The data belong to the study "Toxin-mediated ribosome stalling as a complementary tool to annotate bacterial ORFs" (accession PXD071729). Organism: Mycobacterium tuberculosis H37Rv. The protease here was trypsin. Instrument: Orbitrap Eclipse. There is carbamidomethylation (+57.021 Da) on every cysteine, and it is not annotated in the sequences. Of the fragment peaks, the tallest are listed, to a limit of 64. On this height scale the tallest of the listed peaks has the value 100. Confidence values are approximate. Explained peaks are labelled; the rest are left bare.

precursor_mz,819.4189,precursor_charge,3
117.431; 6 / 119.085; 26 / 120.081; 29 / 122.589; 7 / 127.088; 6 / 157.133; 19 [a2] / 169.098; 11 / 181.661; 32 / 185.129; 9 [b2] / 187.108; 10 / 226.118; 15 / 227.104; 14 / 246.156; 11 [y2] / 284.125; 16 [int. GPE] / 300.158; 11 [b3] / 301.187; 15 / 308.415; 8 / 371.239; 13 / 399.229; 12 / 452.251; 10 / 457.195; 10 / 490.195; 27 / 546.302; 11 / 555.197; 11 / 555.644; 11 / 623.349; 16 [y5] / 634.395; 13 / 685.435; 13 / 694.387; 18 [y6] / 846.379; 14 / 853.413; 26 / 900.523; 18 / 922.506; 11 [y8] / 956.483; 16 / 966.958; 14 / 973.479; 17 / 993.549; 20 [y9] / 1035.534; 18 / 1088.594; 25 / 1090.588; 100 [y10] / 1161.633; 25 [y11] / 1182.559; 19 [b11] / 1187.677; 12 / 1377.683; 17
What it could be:
1. LADWVDAQGPELAPADLAYTLAR, 0.90
PTMs: none; Elemental formula: C111H170N28O35; Theoretical neutral mass: 2455.2383 Da; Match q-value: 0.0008; From protein: Mycocerosic acid synthase-like polyketide synthase (pks5, O53901); Precursor neutral mass: 2455.235 Da; Order not shown by the fragments: L1-A2, W4-E11, D16-L17, Y19-L21, A22-R23